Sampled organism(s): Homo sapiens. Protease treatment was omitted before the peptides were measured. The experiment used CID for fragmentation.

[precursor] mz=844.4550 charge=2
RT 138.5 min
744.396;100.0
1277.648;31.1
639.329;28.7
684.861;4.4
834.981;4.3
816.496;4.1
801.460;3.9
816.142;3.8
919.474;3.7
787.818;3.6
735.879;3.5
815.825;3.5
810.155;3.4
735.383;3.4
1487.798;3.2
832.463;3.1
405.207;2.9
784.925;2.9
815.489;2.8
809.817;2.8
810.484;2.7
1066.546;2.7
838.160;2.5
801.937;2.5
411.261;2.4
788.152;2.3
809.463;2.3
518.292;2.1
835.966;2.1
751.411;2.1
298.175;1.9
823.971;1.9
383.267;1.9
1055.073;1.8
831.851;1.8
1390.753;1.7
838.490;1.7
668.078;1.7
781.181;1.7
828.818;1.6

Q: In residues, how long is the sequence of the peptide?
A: 15 residues.

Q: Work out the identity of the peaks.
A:
y(3) +RET 405.21
y(4) +L 518.29
y(7) +SLN 832.46
y(8) +S 919.47
y(9) +F 1066.55
y(11) +PN 1277.65
y(11)++ 639.33
y(12) +L 1390.75
y(13) +P 1487.80
y(13)++ 744.40
b(3) +SLP 298.18
b(4) +L 411.26
b(14)++ 784.93
y(13)-H2O++ 735.38
y(13)-NH3++ 735.88
b(7)-H2O 751.41
a(4) 383.27

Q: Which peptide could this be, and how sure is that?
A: SLPLPNFSSLNLRET, probability 99%

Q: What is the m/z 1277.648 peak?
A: At m/z 1277.648 the ion is y(11), which denotes the last 11 residues (PNFSSLNLRET), charge 1+.

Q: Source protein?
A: Vimentin (VIM, P08670), residues 412 to 426.

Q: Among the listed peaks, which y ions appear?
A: y3, y4, y7, y8, y9, y11, y12 and y13.